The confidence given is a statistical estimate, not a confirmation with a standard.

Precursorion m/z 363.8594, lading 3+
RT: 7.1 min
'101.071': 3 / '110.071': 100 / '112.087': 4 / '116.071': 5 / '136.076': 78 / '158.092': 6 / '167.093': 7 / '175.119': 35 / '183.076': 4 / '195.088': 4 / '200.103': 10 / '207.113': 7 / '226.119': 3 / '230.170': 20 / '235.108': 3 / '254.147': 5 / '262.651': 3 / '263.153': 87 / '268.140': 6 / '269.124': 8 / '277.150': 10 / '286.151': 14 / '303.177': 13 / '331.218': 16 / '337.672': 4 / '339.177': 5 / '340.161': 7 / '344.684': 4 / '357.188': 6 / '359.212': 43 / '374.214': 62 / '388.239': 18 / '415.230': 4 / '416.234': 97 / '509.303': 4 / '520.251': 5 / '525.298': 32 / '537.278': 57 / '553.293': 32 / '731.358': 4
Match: [+229.1629]-EGHYAQR
ID confidence: secure
Modified residues: a TMT 6/10/11-plex tag on the N-terminus | Chemical formula: C44[13C]4H73N14[15N]O14 | Monoisotopic mass: 1088.5566 Da | Precursor error: -0.2 ppm | Intensity explained: 83% | Bonds covered: 6 of 6
Assigned peaks: imm. Q at 101.071; imm. H at 110.071; imm. R-NH3 at 112.087; imm. Y at 136.076; y1-NH3 at 158.092; internal GH-CO at 167.093; y1 at 175.119; internal GH at 195.088; internal AQ at 200.103; internal YA-CO at 207.113; cleaved tag at 230.170; internal YA at 235.108; b3^2 at 277.150; y2-NH3 at 286.151; y2 at 303.177; a1 at 331.218; y5^2 at 337.672; y3-NH3 at 357.188; b1 at 359.212; y3 at 374.214; a2 at 388.239; b2 at 416.234; y4-NH3 at 520.251; a3 at 525.298; y4 at 537.278; b3 at 553.293; y6 at 731.358

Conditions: organism=Homo sapiens. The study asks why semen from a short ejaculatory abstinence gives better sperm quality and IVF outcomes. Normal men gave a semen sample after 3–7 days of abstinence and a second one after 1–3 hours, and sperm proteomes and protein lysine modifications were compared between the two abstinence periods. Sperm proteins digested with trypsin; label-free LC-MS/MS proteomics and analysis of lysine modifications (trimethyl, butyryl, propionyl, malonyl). Sample conditions: material: sperm from semen; clinical group: normal. Proteins were subjected to digestion with trypsin. Spectra were recorded on Orbitrap Fusion using HCD fragmentation.